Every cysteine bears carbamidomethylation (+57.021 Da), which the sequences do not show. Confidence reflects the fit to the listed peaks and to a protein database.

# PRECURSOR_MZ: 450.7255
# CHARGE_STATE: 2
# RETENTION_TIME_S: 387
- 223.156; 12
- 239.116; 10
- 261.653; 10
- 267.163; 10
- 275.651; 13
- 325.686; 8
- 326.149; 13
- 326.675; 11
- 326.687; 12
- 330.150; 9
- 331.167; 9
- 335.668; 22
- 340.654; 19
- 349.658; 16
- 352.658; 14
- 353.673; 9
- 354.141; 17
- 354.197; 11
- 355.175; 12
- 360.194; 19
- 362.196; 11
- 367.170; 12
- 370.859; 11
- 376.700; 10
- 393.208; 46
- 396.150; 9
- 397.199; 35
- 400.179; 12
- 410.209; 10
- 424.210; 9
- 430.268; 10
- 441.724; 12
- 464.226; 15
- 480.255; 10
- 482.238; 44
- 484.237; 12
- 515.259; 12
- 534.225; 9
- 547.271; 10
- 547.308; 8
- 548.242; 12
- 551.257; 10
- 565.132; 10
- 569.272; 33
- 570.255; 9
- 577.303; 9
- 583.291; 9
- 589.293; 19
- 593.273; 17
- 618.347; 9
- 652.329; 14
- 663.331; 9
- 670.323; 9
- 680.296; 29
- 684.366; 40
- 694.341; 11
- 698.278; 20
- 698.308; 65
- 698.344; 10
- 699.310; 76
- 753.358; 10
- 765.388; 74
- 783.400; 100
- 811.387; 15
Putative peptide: DTHKSEIA
P(correct): 0.99
Mods: none | Error: +1.8 ppm | Intensity explained: 43% | Bond coverage: 7 of 7 | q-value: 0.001 | Source protein: Albumin (ALB, P02769) | Location: 25-32 | Organism: Bos taurus | Precursor neutral mass: 899.436 Da | Stretches of unproven order: none
Labelled peaks:
326.149 → a3
340.654 → b6-H2O^2
349.658 → b6^2
354.141 → b3
393.208 → y7^2
397.199 → b7-H2O^2
464.226 → b4-H2O
482.238 → b4
547.308 → y5
551.257 → b5-H2O
569.272 → b5
680.296 → b6-H2O
684.366 → y6
698.308 → b6
783.400 → a7
811.387 → b7

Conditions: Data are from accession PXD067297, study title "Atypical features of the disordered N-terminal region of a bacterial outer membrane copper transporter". The sample under study is from Caulobacter vibrioides NA1000. Conditions of this sample: strain: NA1000; medium: PYE. Digestion of the proteins employed trypsin. Instrument = timsTOF Pro.